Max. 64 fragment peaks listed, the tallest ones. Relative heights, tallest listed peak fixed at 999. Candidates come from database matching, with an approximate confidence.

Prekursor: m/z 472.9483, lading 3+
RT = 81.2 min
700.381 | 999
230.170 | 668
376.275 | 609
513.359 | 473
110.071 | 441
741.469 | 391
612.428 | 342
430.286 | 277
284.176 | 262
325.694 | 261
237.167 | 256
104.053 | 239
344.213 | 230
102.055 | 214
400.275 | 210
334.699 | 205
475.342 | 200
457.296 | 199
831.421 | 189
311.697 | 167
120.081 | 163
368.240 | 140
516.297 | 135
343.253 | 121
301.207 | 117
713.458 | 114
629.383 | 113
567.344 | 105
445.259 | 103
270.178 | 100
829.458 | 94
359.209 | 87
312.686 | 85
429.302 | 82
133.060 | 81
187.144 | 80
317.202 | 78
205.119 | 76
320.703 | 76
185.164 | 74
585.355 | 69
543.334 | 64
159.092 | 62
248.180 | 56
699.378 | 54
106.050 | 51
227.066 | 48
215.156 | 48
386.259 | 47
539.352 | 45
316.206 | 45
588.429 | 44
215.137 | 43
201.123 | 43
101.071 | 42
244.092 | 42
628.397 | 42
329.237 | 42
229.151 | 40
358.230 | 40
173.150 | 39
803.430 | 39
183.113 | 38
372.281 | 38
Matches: {"[TMT6plex]-NIQDMLPK[TMT6plex]": 0.99}
Formula: C57[13C]8H111N13[15N]2O17S
Calculated monoisotopic mass: 1415.8212 Da
Matched intensity: 37%
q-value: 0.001
From protein: Carbonic anhydrase (CA6, B7X749)
Protein positions: 198-205
Protein's organism: Equus caballus
Measured neutral mass: 1415.823 Da
Specificity: one end was not made by the enzyme
Order not shown by the fragments: none
Peak assignments:
m/z 376.28: y1 +K[TMT6plex]
m/z 237.17: y2++ +P
m/z 344.21: b1 +[TMT6plex]-N
m/z 457.30: b2 +I
m/z 585.36: b3 +Q
m/z 700.38: b4 +D
m/z 831.42: b5 +M
m/z 567.34: b3-H2O
m/z 429.30: a2
m/z 803.43: a5
m/z 101.07: Q immonium
m/z 104.05: M immonium
m/z 230.17: cleaved tag

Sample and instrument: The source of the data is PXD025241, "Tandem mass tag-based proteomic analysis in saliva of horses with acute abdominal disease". Origin (species): Equus caballus. The sample: material: saliva; mixed conditions: acute abdominal disease and healthy horses with pooled internal standard. Protein cleavage by trypsin. The mass spectrometer was Q Exactive Plus.